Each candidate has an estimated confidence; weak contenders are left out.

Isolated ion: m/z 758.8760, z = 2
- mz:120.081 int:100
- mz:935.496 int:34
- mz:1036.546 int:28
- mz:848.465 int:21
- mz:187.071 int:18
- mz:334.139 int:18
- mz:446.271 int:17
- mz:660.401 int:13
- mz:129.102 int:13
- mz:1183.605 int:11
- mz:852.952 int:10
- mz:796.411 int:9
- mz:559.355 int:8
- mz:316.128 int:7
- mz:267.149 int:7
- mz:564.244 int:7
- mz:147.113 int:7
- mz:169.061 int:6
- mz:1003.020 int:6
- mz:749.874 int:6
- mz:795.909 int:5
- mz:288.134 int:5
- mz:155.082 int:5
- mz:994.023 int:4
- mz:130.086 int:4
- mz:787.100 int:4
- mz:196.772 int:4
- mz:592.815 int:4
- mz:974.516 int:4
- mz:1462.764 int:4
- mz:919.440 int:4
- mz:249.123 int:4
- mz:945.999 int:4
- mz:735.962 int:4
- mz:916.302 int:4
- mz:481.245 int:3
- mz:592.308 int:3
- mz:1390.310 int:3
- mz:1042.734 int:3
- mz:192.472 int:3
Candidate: EGFFTSGMTLGNKK
Match confidence: confident, 99%
Molecular formula: C67H105N17O21S
Theoretical neutral mass: 1515.7392 Da
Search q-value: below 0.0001
Explained peaks: 120.081 [Imm-F], 935.496 [y9], 1036.546 [y10], 848.465 [y8], 187.071 [b2], 334.139 [b3], 446.271 [y4], 660.401 [y6], 129.102 [y1-H2O], 1183.605 [y11], 559.355 [y5], 316.128 [b3-H2O], 564.244 [b5-H2O], 147.113 [y1], 169.061 [b2-H2O], 749.874 [precursor-H2O^2], 130.086 [y1-NH3], 592.815 [y11^2 iso1], 249.123 [internal FT], 592.308 [y11^2]

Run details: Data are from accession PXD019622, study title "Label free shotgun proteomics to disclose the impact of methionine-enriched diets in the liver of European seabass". Source species: Dicentrarchus labrax. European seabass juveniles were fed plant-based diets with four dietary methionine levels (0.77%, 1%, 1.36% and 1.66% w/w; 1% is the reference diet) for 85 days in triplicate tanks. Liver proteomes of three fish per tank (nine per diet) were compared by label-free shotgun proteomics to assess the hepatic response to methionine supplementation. Experimental condition: material: liver; time: 85 days of feeding. Proteolysis: trypsin. MS/MS acquired on Q Exactive.